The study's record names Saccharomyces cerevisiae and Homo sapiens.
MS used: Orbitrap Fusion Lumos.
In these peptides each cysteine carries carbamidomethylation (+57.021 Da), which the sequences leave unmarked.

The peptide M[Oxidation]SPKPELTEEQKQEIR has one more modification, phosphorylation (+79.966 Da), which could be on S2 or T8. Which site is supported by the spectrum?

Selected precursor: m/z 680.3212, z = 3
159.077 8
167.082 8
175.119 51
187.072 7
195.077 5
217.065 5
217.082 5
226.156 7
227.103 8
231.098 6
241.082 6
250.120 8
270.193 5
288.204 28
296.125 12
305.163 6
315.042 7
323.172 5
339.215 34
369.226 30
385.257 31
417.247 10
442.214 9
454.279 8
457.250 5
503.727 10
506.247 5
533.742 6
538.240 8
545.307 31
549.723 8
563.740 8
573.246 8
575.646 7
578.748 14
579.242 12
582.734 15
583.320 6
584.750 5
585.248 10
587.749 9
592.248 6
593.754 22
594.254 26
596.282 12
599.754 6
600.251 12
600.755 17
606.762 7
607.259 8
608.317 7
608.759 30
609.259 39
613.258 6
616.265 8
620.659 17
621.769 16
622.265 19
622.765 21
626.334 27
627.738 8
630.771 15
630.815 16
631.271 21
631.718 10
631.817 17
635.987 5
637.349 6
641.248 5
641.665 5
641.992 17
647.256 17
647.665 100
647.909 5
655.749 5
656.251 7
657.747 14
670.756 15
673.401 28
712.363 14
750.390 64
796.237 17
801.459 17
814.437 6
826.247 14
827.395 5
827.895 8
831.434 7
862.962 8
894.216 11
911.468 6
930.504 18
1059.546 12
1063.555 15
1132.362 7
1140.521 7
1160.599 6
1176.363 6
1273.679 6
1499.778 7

y12++ at 750.390, y14++ at 862.962 and y12 at 1499.778 can be explained by S2 but not by T8. It sits on S2: M[Oxidation]S[Phospho]PKPELTEEQKQEIR.

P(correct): 0.99
Peaks accounted for:
- 175.119: y1
- 217.065: b2-H3PO4
- 270.193: y2-H2O
- 288.204: y2
- 315.042: b2
- 417.247: y3
- 442.214: b4-H3PO4
- 506.247: b9-H3PO4++
- 545.307: y4
- 573.246: b5-CH4SO
- 575.646: y14+++
- 637.349: y10++
- 647.665: p-H3PO4+++
- 673.401: y5
- 750.390: y12++
- 801.459: y6
- 814.437: y13++
- 827.395: b14-H3PO4++
- 827.895: b14-H3PO4++ isotope
- 862.962: y14++
- 930.504: y7
- 1059.546: y8
- 1140.521: b10-H3PO4
- 1160.599: y9
- 1273.679: y10
- 1499.778: y12